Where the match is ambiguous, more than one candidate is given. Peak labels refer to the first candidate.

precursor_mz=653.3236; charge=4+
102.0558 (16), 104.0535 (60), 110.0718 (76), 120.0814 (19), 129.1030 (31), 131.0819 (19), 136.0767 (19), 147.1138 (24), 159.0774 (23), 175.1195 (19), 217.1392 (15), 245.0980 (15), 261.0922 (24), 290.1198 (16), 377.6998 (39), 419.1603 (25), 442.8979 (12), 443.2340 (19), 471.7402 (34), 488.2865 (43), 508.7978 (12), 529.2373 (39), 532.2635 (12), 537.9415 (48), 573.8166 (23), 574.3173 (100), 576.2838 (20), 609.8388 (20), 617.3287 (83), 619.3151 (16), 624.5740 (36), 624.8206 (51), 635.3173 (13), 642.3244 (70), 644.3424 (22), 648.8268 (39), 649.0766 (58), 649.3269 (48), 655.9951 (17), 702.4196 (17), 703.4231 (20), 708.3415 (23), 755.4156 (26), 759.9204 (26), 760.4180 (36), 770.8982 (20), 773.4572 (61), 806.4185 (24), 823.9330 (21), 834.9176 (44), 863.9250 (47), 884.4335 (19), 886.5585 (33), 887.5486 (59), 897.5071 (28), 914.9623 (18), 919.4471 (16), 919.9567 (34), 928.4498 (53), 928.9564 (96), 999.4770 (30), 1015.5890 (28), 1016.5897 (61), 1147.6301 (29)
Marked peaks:
| m/z | ion |
|---|---|
| 175.1195 | y_1 |
| 488.2865 | y_4 |
| 617.3287 | y_5 |
| 377.6998 | y_6++ |
| 471.7402 | y_8++ |
| 442.8979 | y_11+++ |
| 770.8982 | y_13++ |
| 806.4185 | y_14++ |
| 537.9415 | y_14+++ |
| 863.9250 | y_15++ |
| 576.2838 | y_15+++ |
| 928.4498 | y_16++ |
| 624.5740 | y_21++++ |
| 529.2373 | b_4 |
| 642.3244 | b_5 |
| 755.4156 | b_6 |
| 999.4770 | b_8 |
| 834.9176 | b_14++ |
| 928.9564 | b_16++ |
| 708.3415 | b_18+++ |
| 919.4471 | y_16-H2O++ |
| 919.9567 | b_16-H2O++ |
| 648.8268 | precursor-H2O++++ |
| 649.0766 | precursor-NH3++++ |
| 102.0558 | Imm-E |
| 110.0718 | Imm-H |
| 443.2340 | y_11+++ isotope |
| 624.8206 | y_21++++ isotope |
| 649.3269 | precursor-NH3++++ isotope |
Proposed sequence: DREQLLEDAVDRLDTSHEELAR
Reliability: 0.90
Mods: none; Share of listed intensity explained: 54%; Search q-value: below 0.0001; Protein match: Sigma-54-dependent Fis family transcriptional regulator (C3Y92_03820, A0A4P6HMS9); Measured neutral mass: 2609.265 Da

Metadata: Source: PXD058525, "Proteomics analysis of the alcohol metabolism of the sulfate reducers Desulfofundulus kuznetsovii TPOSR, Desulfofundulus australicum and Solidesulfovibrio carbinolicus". Proteolysis: trypsin. Fragment spectra were generated by HCD and measured on Orbitrap Exploris 480.